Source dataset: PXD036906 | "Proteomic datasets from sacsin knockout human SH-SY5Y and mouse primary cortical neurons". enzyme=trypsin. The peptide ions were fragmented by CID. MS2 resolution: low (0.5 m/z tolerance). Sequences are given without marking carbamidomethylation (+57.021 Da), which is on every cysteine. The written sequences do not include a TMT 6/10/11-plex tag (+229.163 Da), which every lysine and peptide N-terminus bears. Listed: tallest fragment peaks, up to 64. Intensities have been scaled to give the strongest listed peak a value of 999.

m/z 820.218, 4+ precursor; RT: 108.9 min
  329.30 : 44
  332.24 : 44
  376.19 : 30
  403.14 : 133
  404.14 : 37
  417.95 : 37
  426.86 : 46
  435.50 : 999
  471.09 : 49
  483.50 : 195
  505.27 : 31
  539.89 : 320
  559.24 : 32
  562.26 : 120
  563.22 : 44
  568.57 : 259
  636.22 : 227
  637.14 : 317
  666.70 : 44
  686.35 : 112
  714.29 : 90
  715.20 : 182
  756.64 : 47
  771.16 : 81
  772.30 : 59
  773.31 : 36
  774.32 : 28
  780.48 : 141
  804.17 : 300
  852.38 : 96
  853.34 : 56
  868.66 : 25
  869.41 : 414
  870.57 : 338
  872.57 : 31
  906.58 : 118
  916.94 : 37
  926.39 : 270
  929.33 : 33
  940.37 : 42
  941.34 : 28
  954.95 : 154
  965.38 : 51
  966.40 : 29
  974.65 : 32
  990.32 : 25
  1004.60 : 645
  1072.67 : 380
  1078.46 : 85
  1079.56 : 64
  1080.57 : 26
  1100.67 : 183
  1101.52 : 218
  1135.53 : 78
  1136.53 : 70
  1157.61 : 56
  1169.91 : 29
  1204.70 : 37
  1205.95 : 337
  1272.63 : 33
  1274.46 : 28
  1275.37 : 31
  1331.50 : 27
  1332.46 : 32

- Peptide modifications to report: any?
  No.

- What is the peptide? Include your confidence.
  VPLPSEILGPVDQYLGVPYAAPPIGEK
Probability: 0.99
Competing matches: none found

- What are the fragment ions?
  376.19 y1, 505.27 y2, 562.26 y3, 869.41 y6, 435.50 y6^2, 940.37 y7, 686.35 y11^2, 714.29 y12^2, 771.16 y13^2, 1100.67 y19^2, 1078.46 b8, 539.89 b8^2, 1135.53 b9, 926.39 b15^2, 954.95 b16^2, 636.22 y10^2 or b4, 852.38 b6 or y14^2, 563.22 y3+i, 941.34 y7+i, 1079.56 b8+i, 1136.53 b9+i

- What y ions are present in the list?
  y1, y2, y3, y6, y7, y11, y12, y13 and y19.

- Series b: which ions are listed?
  b8, b9, b15 and b16.